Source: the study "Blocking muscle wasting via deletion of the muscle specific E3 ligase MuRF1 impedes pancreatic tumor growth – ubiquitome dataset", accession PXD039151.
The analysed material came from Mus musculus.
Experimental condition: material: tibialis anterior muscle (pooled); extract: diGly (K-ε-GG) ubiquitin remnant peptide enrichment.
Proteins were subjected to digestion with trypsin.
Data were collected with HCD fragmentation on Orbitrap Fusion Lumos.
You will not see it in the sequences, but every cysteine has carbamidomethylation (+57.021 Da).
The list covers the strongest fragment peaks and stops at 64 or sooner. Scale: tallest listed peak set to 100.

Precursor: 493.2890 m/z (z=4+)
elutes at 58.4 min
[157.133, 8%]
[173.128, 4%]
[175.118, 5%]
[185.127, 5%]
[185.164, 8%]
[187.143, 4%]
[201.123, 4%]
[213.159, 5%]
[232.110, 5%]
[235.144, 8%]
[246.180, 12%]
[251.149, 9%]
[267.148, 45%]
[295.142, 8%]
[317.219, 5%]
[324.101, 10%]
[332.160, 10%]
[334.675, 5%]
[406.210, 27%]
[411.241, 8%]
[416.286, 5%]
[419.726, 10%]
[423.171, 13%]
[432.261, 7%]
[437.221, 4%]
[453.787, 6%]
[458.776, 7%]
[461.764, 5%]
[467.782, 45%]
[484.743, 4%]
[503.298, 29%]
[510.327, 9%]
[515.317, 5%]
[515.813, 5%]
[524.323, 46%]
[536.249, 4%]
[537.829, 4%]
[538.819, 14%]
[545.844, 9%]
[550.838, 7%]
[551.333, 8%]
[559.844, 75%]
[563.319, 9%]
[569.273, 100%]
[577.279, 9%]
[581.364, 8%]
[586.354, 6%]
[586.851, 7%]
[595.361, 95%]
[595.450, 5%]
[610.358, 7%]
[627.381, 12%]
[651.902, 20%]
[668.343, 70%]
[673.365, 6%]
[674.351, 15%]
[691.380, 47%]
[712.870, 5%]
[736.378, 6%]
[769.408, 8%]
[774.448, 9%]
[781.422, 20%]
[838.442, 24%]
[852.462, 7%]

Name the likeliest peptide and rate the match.
KRLHNTIALAALVYCVK
Confidence: 0.99
Could also be: nothing close

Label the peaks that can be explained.
m/z 246.18: y2 +VK
m/z 406.21: y3 +C
m/z 569.27: y4 +Y
m/z 668.34: y5 +V
m/z 334.68: y5++
m/z 781.42: y6 +L
m/z 852.46: y7 +A
m/z 432.26: b7++
m/z 467.78: b8++ +A
m/z 524.32: b9++ +L
m/z 559.84: b10++ +A
m/z 595.36: b11++ +A
m/z 651.90: b12++ +L
m/z 458.78: b8-H2O++
m/z 515.32: b9-H2O++
m/z 515.81: b9-NH3++
m/z 550.84: b10-H2O++
m/z 551.33: b10-NH3++
m/z 586.35: b11-H2O++
m/z 586.85: b11-NH3++
m/z 774.45: b14-NH3++
m/z 157.13: internal IA-CO
m/z 185.13: internal IA
m/z 185.16: internal LV-CO
m/z 213.16: internal LV
m/z 251.15: internal LH
m/z 324.10: internal YC
m/z 423.17: internal VYC
m/z 536.25: internal LVYC

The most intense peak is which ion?
m/z 569.273 corresponds to y4, i.e. the last 4 residues (YCVK), charge 1+.